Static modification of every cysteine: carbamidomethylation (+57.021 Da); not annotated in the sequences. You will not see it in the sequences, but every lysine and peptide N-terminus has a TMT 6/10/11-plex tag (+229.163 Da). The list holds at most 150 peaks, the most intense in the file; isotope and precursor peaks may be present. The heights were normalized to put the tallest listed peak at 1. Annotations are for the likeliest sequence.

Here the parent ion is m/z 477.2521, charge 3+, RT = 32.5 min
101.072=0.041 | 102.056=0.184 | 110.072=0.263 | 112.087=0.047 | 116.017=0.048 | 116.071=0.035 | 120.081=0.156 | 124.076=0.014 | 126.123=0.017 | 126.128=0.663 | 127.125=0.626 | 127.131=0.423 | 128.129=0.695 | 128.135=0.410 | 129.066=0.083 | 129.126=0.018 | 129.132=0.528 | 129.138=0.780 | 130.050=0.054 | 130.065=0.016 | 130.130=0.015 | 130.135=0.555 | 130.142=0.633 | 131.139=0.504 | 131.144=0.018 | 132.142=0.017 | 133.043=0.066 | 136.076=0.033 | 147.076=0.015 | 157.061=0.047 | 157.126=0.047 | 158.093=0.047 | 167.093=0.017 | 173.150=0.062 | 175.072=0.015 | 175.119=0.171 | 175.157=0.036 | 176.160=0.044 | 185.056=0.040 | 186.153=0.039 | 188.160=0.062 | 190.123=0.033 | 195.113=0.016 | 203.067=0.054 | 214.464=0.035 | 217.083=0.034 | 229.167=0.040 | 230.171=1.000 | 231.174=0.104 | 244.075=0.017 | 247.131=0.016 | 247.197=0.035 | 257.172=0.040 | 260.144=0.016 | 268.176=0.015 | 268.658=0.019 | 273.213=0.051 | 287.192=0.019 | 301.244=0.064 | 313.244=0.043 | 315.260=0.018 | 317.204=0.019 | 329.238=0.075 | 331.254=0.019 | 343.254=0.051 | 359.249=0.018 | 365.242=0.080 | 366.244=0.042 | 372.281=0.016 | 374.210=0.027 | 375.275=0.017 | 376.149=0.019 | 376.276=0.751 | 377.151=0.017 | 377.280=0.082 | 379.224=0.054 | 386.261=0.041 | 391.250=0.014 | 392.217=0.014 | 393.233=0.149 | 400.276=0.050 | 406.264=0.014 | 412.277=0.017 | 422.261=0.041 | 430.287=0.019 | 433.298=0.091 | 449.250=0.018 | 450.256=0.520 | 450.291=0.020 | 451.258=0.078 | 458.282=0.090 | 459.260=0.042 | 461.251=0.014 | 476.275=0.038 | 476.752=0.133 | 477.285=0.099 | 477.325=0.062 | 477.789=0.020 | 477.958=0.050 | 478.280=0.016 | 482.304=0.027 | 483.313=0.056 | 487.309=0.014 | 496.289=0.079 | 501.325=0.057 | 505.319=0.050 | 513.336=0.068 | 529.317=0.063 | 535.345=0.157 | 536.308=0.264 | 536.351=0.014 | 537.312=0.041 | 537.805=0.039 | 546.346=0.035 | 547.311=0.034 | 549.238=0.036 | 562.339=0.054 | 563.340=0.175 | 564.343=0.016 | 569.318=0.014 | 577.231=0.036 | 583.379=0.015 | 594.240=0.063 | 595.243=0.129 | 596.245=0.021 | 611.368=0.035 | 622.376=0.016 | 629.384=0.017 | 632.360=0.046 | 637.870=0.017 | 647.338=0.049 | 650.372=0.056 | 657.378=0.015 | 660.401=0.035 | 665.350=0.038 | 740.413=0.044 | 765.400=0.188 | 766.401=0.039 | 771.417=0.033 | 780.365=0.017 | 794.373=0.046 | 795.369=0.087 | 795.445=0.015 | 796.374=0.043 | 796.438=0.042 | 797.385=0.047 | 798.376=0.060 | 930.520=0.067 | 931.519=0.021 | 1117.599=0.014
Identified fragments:
376.28 → y1
536.31 → y2
268.66 → y2^2+
665.35 → y3
393.23 → b1
450.26 → b2
563.34 → b3
650.37 → b4
765.40 → b5
359.25 → y1-NH3
260.14 → y2-NH3^2+
647.34 → y3-H2O
632.36 → b4-H2O
365.24 → a1
422.26 → a2
535.35 → a3
622.38 → a4
102.06 → imm(E)
133.04 → imm(C(cam))
136.08 → imm(Y)
230.17 → whole tag
126.12 → reporter ion
126.13 → reporter ion
127.13 → reporter ion
127.13 → reporter ion
128.13 → reporter ion
128.14 → reporter ion
129.13 → reporter ion
129.13 → reporter ion
129.14 → reporter ion
130.13 → reporter ion
130.14 → reporter ion
130.14 → reporter ion
131.14 → reporter ion
131.14 → reporter ion
132.14 → reporter ion isotope
231.17 → whole tag isotope
366.24 → a1 isotope
377.28 → y1 isotope
451.26 → b2 isotope
536.35 → a3 isotope
537.31 → y2 isotope
564.34 → b3 isotope
766.40 → b5 isotope
Interpretation: YGISDECK
Posterior probability: 0.99
Mods: only the fixed ones; Theoretical neutral mass: 1428.7325 Da; Intensity explained: 69%; Cleavages seen: 7 of 7; Neutral mass: 1428.734 Da
Another precursor seems to contribute: LGEQNFHK, charge 3, m/z 477.61; its peaks: b2 400.28, y2 513.34, b3 529.32, b4 657.38, y3 660.40, b5 771.42

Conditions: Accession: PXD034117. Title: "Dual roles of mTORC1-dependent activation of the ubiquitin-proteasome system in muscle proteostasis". Species sampled: Mus musculus. Sample conditions: material: skeletal muscle. The proteins were cleaved with trypsin. Source instrument: Q Exactive HF.